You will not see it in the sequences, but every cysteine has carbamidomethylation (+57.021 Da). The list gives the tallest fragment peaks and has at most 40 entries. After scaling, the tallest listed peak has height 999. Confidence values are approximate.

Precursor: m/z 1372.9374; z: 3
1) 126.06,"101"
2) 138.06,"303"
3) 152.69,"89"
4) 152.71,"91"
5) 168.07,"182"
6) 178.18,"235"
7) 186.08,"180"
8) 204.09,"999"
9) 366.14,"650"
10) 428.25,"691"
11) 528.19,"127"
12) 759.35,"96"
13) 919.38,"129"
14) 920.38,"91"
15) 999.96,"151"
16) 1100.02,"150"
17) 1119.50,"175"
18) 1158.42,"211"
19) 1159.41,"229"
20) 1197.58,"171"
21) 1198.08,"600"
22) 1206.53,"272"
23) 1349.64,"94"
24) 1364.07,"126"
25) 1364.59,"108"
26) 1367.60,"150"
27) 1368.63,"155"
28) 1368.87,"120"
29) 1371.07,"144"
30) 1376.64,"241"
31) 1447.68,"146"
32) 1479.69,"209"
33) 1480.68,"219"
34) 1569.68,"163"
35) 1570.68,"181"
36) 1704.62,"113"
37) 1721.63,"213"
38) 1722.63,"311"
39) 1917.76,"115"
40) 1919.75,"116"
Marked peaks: 428.25 y(4), 759.35 y(7), 919.38 y(8), 999.96 y(19)(2+), 1100.02 y(21)(2+), 1119.50 y(10), 1158.42 b(11), 1159.41 b(11)+i, 1198.08 y(23)(2+), 1206.53 y(11), 1376.64 y(13), 1447.68 y(14), 1479.69 y(29)(2+), 1704.62 b(17)-NH3, 1721.63 b(17), 1722.63 b(17)+i, 1917.76 b(19)
Call: SCGSSCADSFVSSSSSQPVSIFSTSQ[+0.9840]AGLSSLCSDEPPSK as its M+1 isotope, 0.75; alternatively SCGSSCADSFVSSSSSQ[+0.9840]PVSIFSTSQAGLSSLCSDEPPSK as its M+1 isotope, 0.10
From protein: Reticulon-3 (Rtn3, Q9ES97) | Residues: 42-81 | Observed mass: 4115.790 Da (M+1 peak)

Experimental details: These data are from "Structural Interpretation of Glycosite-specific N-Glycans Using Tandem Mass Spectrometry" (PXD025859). Sample conditions: organism: Mus musculus; material: brain; treatment: sialidase. Digested with trypsin. Measured on Orbitrap Fusion Lumos (HCD).